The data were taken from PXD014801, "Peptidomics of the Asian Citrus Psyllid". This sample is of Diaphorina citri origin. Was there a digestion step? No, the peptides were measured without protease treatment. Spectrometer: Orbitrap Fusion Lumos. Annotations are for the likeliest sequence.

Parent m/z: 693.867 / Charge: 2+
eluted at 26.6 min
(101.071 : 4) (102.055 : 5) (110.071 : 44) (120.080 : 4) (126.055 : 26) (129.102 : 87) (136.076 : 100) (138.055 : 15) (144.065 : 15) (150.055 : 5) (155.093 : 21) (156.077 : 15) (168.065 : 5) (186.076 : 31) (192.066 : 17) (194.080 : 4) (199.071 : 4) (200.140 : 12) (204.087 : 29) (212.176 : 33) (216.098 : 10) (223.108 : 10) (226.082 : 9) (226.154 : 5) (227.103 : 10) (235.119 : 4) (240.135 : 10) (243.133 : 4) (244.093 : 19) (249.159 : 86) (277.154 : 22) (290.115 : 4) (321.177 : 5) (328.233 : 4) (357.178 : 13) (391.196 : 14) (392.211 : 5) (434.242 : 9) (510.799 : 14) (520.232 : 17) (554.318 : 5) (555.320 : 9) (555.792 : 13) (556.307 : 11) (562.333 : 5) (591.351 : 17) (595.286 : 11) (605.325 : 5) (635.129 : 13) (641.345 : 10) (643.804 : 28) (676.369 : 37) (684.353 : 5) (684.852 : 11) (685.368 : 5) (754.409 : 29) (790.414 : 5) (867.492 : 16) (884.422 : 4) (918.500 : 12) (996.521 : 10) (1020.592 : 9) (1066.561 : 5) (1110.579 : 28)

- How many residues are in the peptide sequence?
  Peptide length = 12 residues.

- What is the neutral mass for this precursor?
  (m/z − 1.00728) × 2 = 1385.719 Da.

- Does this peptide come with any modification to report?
  No modifications to list.

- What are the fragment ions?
  Imm-E 102.06 | Imm-Y 136.08 | a2 249.16 | b2 277.15 | y3 321.18 | int(KAK) 328.23 | int(INE) 357.18 | b3 391.20 | y4 392.21 | y8++ 434.24 | b4 520.23 | y10++ 555.79 | y6 591.35 | b11++ 641.35 | precursor-H2O++ 684.85 | y7 754.41 | y8 867.49 | y9 996.52 | b9 1066.56 | y10 1110.58

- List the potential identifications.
  YINELYAKAKSS
Confidence: very strong, 99%
Alternatives: none